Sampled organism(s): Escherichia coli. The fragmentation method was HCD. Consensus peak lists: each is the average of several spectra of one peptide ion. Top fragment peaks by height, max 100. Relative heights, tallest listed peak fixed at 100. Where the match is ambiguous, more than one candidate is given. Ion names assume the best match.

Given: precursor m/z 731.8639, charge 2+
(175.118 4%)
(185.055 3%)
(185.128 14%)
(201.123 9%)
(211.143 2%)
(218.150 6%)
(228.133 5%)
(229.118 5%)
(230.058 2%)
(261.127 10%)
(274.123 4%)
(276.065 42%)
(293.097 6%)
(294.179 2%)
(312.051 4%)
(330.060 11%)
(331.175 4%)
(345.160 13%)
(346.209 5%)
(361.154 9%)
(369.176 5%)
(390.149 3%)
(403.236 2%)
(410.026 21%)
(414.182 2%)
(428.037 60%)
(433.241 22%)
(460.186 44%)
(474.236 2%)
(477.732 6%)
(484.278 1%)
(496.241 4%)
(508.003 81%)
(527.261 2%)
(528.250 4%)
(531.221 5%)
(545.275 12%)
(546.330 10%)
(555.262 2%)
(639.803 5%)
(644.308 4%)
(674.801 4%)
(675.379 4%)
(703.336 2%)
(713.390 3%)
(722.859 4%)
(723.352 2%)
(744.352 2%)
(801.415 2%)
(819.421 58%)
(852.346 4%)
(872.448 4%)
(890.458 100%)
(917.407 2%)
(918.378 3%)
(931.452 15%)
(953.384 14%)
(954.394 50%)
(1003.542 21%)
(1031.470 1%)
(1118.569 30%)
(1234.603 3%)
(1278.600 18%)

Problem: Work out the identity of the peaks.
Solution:
| m/z | ion |
|---|---|
| 218.15 | y2 |
| 346.21 | y3 |
| 433.24 | y4 |
| 546.33 | y5 |
| 819.42 | y8 |
| 890.46 | y9 |
| 1003.54 | y10 |
| 1118.57 | y11 |
| 1278.60 | y12 |
| 639.80 | y12++ |
| 185.13 | b2 |
| 345.16 | b3 |
| 460.19 | b4 |
| 644.31 | b6 |
| 917.41 | b9 |
| 201.12 | y2-NH3 |
| 801.42 | y8-H2O |
| 872.45 | y9-H2O |
| 555.26 | b5-H2O |
| 722.86 | p-H2O++ |
| 723.35 | p-NH3++ |
| 229.12 | int DI |
| 274.12 | int LC[Carbamidomethyl] |
| 276.07 | int C[Carbamidomethyl]D |

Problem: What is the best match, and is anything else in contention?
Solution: ALC[Carbamidomethyl]DIASGEISQAK (0.99)

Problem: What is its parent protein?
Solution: Glucokinase (glk, P0A6V8), residues 18 to 31.